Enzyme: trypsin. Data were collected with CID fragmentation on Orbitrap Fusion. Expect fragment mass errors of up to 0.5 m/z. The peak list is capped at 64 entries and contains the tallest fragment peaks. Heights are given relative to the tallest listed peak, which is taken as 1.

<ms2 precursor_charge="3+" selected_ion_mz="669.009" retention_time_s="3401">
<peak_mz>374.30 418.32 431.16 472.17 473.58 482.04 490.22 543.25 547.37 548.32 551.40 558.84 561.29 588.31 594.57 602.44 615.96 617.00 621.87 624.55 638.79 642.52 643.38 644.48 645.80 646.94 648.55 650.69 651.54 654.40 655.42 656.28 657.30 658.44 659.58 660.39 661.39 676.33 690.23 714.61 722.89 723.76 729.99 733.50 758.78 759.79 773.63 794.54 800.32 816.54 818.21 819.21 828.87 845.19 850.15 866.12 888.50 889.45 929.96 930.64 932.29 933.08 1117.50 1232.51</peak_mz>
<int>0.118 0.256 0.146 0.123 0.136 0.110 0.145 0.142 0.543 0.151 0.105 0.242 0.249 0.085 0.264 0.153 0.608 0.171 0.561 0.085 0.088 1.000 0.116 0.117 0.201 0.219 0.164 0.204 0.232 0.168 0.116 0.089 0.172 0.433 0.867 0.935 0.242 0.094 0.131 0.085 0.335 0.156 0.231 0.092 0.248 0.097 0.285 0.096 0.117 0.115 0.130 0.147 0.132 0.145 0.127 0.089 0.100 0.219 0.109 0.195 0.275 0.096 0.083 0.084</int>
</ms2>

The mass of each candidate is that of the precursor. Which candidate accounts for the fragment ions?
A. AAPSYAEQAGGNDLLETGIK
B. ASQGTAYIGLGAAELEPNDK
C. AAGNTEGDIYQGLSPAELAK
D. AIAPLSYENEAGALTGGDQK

Best fit: A
Match counts for b and y ions: 18 for A, 2 for B, 3 for C and 2 for D.

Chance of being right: 99%
Identified fragments: 418.32 (y4), 490.22 (b5), 543.25 (b6-H2O), 547.37 (y5), 548.32 (y5 iso1), 558.84 (y11²⁺), 561.29 (b6), 594.57 (y12²⁺), 658.44 (y13²⁺), 660.39 (y6), 661.39 (y6 iso1), 722.89 (y14²⁺), 729.99 (b15²⁺), 773.63 (y7), 794.54 (b16²⁺), 845.19 (b17²⁺), 888.50 (y8), 889.45 (b9), 929.96 (b19²⁺), 932.29 (y18²⁺), 1117.50 (b12), 1232.51 (b13)